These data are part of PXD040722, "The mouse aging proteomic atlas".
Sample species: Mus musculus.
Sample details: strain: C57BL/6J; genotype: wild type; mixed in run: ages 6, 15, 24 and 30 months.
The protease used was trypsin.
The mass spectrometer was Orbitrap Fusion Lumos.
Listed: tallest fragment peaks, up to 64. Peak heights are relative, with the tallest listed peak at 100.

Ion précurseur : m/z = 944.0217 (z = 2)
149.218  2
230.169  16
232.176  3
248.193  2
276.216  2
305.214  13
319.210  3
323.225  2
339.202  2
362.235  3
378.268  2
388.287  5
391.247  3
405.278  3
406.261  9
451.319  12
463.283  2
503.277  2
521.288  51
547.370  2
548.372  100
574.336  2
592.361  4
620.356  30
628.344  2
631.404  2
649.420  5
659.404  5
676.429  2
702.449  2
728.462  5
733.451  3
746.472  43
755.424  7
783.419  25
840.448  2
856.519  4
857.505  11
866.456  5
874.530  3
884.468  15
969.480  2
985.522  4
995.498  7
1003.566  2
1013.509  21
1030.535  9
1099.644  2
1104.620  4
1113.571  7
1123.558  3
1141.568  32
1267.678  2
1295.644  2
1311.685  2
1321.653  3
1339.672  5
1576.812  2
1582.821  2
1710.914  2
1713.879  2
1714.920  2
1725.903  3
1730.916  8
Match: [TMTpro]-TDVYTEQPTPK[TMTpro], 99%
Precursor mass error: +0.3 ppm | Cleavages seen: 10 of 10 | Protein match: Rho GTPase-activating protein 31 (Arhgap31, A6X8Z5) | Residues: 802-812 | Taxon: Mus musculus
Fragment annotation: 305.214 = whole tag, 378.268 = a1, 406.261 = b1, 451.319 = y1, 503.277 = b2-H2O, 521.288 = b2, 548.372 = y2, 592.361 = a3, 620.356 = b3, 631.404 = y3-H2O, 649.420 = y3, 728.462 = y4-H2O, 746.472 = y4, 755.424 = a4, 783.419 = b4, 856.519 = y5-H2O, 857.505 = y5-NH3, 866.456 = b5-H2O, 874.530 = y5, 884.468 = b5, 995.498 = b6-H2O, 1003.566 = y6, 1013.509 = b6, 1104.620 = y7, 1113.571 = a7, 1123.558 = b7-H2O, 1141.568 = b7, 1267.678 = y8, 1321.653 = b9-H2O, 1339.672 = b9